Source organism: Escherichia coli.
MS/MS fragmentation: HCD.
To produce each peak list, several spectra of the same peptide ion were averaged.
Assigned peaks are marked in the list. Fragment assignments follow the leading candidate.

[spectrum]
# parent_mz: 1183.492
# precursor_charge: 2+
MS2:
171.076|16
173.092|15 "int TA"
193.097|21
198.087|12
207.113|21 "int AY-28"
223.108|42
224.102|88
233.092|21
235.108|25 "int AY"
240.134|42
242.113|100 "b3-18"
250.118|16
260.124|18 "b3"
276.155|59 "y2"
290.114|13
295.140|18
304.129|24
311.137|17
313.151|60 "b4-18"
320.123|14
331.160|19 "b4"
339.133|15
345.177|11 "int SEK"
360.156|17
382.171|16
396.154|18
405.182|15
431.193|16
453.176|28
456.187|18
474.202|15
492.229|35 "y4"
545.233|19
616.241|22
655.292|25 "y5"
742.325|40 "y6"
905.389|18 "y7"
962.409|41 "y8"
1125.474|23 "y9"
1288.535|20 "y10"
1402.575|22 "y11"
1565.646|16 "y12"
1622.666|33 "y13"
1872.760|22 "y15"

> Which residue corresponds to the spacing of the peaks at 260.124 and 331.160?
The peaks are 71.036 apart, matching alanine (A) with residue mass 71.037.

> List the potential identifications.
ASTAYSYGYNYYGYSYSEKE
Certainty: high, 99%

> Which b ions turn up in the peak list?
b3 and b4.

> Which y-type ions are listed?
y2, y4, y5, y6, y7, y8, y9, y10, y11, y12, y13 and y15.

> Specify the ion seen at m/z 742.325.
m/z 742.325, ion y6, the last 6 residues (SYSEKE), charge 1+.

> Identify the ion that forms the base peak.
The signal at m/z 242.113 is annotated b3-18: the first 3 residues (AST), charge 1+ after loss of water.